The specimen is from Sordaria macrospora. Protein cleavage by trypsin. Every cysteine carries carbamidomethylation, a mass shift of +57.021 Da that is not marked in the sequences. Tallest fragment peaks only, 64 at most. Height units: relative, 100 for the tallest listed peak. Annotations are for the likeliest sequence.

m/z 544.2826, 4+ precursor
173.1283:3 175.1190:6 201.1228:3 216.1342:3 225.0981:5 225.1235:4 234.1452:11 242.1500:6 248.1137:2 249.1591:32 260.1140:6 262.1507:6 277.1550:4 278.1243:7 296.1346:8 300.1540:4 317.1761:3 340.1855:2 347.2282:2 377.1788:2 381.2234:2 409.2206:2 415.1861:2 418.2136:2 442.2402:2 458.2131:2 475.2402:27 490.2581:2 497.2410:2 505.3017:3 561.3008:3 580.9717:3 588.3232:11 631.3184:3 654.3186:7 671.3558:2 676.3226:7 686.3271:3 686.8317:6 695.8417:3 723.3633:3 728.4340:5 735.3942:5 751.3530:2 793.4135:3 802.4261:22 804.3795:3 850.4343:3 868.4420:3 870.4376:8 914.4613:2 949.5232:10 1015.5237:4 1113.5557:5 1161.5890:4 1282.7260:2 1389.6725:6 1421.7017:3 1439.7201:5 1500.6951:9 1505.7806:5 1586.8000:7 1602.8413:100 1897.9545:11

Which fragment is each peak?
{"175.1190": "y1", "418.2136": "y3", "475.2402": "y4", "588.3232": "y5", "735.3942": "y6", "949.5232": "y8", "1161.5890": "y10", "1505.7806": "y13", "1602.8413": "y14", "870.4376": "y15²⁺", "1897.9545": "y17", "277.1550": "b2", "1439.7201": "b13", "1586.8000": "b14", "850.4343": "b15²⁺", "458.2131": "y4-NH3", "793.4135": "y14-NH3²⁺", "1421.7017": "b13-H2O", "249.1591": "a2", "225.0981": "SH internal", "278.1243": "ASH-H2O internal", "296.1346": "ASH internal", "409.2206": "IASH internal", "442.2402": "PSTR internal", "654.3186": "PSTRPD internal"}

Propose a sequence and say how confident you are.
YIASHPSTRPDLTFLGGWR 99%
Probably co-isolated: KIFPLEVQDAIDSR (3+, m/z 544.30): y2 262.1507, y3 377.1788, y4 490.2581, y5 561.3008, y6 676.3226, b6 728.4340, y7 804.3795